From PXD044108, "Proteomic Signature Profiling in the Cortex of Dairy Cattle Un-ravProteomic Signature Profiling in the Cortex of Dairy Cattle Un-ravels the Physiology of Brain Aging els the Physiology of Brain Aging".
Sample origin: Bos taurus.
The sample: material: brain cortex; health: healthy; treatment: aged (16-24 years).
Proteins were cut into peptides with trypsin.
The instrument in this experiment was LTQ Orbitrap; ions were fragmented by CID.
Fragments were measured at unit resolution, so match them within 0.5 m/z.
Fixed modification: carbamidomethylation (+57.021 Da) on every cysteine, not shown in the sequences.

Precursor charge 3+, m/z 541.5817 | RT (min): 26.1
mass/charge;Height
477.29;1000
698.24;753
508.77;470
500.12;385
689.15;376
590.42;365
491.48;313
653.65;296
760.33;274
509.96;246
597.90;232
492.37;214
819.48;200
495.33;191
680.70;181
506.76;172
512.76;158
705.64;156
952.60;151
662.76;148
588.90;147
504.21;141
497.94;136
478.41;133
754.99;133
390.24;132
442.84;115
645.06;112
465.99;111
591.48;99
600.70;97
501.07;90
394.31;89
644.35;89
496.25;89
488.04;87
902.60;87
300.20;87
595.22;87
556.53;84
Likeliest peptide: NNAEHHTNDISSQR 0.99
Molecular formula: C63H99N25O26
Theoretical neutral mass: 1621.7193 Da
Error: +2.4 ppm
Cleavages seen: 9 of 13
Protein match: Protein 4.2 (EPB42, O46510)
Protein positions: 17-30
Precursor neutral mass: 1621.723 Da
Residues the ladder does not order: H5-T7, S12-R14
Peaks accounted for: 390.24 [y(3)]; 477.29 [y(4)]; 590.42 [y(5)]; 705.64 [y(6)]; 819.48 [y(7)]; 597.90 [y(10)²⁺]; 662.76 [y(11)²⁺]; 698.24 [y(12)²⁺]; 754.99 [y(13)²⁺]; 300.20 [b(3)]; 478.41 [y(4) M+1]; 591.48 [y(5) M+1]